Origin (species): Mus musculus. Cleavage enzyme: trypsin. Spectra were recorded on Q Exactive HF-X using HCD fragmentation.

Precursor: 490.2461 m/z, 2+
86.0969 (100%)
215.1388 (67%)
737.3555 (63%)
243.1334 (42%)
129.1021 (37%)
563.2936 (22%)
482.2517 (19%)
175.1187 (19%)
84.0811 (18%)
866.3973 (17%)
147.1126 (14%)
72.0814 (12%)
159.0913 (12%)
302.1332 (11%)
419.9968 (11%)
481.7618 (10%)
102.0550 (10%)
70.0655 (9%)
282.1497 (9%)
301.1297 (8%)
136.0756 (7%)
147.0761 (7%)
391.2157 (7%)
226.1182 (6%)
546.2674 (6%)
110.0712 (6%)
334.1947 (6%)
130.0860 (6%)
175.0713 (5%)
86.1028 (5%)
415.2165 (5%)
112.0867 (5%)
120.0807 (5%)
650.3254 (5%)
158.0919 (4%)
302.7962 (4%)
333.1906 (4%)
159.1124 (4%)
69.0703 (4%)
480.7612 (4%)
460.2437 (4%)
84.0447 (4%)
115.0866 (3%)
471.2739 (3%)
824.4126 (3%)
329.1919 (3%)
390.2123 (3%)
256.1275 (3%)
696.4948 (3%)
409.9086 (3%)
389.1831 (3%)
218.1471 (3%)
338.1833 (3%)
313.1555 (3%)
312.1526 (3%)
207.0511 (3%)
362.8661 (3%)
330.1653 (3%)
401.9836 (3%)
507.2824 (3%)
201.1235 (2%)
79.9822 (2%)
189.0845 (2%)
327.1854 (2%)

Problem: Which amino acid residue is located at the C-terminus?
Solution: R, arginine.

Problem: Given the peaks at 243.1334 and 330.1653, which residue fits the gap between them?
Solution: The gap amounts to 87.0319; the matching residue is serine (S) at residue mass 87.0320.

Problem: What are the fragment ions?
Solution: y1 = 175.1187; y2 = 338.1833; y4 = 563.2936; y4(2+) = 282.1497; y5 = 650.3254; y6 = 737.3555; y7 = 866.3973; b2 = 243.1334; b3 = 330.1653; y1-NH3 = 158.0919; y4-NH3 = 546.2674; b3-H2O = 312.1526; a2 = 215.1388; int SS-CO = 147.0761; int SS = 175.0713; int PQ = 226.1182; int PQY = 389.1831; Imm-P = 70.0655; Imm-E-H2O = 84.0447; Imm-L/I = 86.0969; Imm-E = 102.0550; Imm-R-NH3 = 112.0867; Imm-Y = 136.0756

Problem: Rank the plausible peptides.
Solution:
1. IESSPQYR | 99%